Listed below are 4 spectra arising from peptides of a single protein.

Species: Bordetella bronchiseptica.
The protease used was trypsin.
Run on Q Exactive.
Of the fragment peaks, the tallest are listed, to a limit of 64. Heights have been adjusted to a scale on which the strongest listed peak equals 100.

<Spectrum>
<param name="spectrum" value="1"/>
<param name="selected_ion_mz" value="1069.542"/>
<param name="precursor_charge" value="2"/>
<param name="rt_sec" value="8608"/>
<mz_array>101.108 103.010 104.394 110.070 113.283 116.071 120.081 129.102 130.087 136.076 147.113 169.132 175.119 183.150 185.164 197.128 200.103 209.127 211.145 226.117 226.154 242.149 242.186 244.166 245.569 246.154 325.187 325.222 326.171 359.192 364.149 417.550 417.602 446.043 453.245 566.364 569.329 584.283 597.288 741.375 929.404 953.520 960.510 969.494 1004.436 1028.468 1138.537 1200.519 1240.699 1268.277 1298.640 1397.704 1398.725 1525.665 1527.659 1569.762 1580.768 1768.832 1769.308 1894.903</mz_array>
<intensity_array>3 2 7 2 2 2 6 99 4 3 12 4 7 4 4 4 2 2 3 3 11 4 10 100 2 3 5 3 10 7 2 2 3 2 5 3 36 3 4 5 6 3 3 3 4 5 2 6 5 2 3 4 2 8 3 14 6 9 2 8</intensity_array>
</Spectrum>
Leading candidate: GAIKPVQQMSEEVGDPIDPK [firm]
Interpreted peaks: 101.108 immonium K | 129.102 y1-H2O | 130.087 y1-NH3 | 147.113 y1 | 169.132 int(PV-CO) | 183.150 int(PI-CO) | 197.128 int(PV) | 211.145 int(PI) | 226.154 y2-H2O | 242.149 b3 | 242.186 int(IK) | 244.166 y2 | 325.187 int(PVQ) | 325.222 int(KPV) | 326.171 int(DPI) | 359.192 y3 | 453.245 int(PVQQ) | 566.364 b6 | 569.329 y5 | 584.283 y11-H2O(2+) | 741.375 y7 | 953.520 b9 | 969.494 y9 | 1298.640 b12 | 1397.704 b13 | 1569.762 b15 | 1768.832 y16 | 1894.903 b18

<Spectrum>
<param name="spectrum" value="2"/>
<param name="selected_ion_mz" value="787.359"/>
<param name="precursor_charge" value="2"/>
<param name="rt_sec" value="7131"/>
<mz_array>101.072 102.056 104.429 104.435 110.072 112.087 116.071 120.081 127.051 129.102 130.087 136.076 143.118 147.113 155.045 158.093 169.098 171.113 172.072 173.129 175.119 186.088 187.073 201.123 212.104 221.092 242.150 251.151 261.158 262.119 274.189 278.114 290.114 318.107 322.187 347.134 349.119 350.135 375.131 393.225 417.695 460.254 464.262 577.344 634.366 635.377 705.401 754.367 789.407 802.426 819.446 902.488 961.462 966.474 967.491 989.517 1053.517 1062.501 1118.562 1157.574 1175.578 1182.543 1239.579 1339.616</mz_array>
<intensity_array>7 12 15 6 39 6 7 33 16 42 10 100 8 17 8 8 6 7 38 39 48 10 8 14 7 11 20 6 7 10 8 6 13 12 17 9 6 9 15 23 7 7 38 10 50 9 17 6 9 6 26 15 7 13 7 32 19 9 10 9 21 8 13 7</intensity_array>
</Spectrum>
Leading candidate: GNYGESM(ox)NAGIAAFR [firm]
Interpreted peaks: 102.056 immonium E | 112.087 immonium R-NH3 | 120.081 immonium F | 136.076 immonium Y | 143.118 int(GI-CO) | 155.045 b2-NH3 | 158.093 y1-NH3 | 171.113 int(GI) | 172.072 b2 | 175.119 y1 | 186.088 int(NA) | 187.073 int(GE) | 221.092 int(YG) | 242.150 int(AGI) | 278.114 int(NY) | 318.107 b3-NH3 | 322.187 y2 | 349.119 int(SM(ox)N) | 350.135 int(YGE) | 375.131 b4-NH3 | 393.225 y3 | 464.262 y4 | 577.344 y5 | 634.366 y6 | 705.401 y7 | 802.426 y8-NH3 | 819.446 y8 | 902.488 y9-CH4SO | 966.474 y9 | 989.517 y10-CH4SO | 1053.517 y10 | 1118.562 y11-CH4SO | 1175.578 y12-CH4SO | 1182.543 y11 | 1239.579 y12

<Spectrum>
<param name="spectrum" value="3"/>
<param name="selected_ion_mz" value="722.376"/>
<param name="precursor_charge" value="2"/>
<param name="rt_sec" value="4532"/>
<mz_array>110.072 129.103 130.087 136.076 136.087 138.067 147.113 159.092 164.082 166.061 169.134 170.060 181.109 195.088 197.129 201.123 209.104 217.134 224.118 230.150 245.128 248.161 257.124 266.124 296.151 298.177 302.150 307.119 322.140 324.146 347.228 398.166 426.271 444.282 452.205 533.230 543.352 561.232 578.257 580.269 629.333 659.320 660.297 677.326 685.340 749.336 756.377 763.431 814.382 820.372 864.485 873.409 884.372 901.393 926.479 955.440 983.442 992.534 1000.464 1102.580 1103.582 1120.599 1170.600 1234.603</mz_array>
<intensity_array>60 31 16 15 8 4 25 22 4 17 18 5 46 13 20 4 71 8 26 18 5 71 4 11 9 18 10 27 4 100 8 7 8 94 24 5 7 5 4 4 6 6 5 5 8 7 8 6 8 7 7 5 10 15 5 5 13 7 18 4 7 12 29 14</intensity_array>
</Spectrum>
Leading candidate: WHQQTGYVPVTK [firm]
Interpreted peaks: 110.072 immonium H | 129.103 y1-H2O | 130.087 y1-NH3 | 136.076 immonium Y | 147.113 y1 | 159.092 immonium W | 169.134 int(VP-CO) | 197.129 int(VP) | 201.123 int(VT) | 230.150 y2-H2O | 248.161 y2 | 257.124 int(QQ) | 266.124 int(HQ) | 296.151 a2 | 298.177 int(PVT) | 322.140 int(TGY) | 324.146 b2 | 347.228 y3 | 426.271 y4-H2O | 444.282 y4 | 452.205 b3 | 543.352 y5 | 580.269 b4 | 629.333 y11(2+) | 763.431 y7 | 864.485 y8 | 884.372 b7-NH3 | 901.393 b7 | 983.442 b8-NH3 | 992.534 y9 | 1000.464 b8 | 1102.580 y10-H2O | 1103.582 y10-NH3 | 1120.599 y10

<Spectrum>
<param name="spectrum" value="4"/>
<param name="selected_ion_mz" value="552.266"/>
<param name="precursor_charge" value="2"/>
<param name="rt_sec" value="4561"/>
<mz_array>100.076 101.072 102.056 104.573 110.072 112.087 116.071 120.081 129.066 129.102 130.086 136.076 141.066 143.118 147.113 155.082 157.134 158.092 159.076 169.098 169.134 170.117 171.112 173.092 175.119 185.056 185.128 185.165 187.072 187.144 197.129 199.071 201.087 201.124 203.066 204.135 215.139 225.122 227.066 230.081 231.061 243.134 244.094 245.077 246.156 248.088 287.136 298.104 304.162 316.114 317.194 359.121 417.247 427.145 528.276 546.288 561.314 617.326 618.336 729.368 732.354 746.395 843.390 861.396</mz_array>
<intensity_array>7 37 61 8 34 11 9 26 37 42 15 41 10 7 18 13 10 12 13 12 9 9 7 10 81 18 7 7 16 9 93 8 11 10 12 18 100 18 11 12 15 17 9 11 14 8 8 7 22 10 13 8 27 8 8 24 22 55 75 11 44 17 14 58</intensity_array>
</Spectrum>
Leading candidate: EIEDAEIER [firm]
Interpreted peaks: 102.056 a1 | 112.087 immonium R-NH3 | 158.092 y1-NH3 | 175.119 y1 | 215.139 a2 | 225.122 b2-H2O | 243.134 b2 | 287.136 y2-NH3 | 298.104 int(EDA-H2O) | 304.162 y2 | 316.114 int(EDA) | 417.247 y3 | 528.276 y4-H2O | 546.288 y4 | 617.326 y5 | 732.354 y6 | 843.390 y7-H2O | 861.396 y7
Another precursor seems to contribute: DDQQGPFAAR [z=2] - 231.061 b2 | 246.156 y2 | 317.194 y3 | 359.121 b3 | 561.314 y5 | 618.336 y6 | 746.395 y7

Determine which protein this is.
sn-glycerol-3-phosphate-binding periplasmic protein UgpB (L490_2727, A0ABR4RK66).

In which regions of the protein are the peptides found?
GNYGESMNAGIAAFR (64-78), GAIKPVQQMSEEVGDPIDPK (101-120), WHQQTGYVPVTK (341-352), EIEDAEIER (398-406).

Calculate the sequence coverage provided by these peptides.
Coverage: 56 of 437 residues, 13%.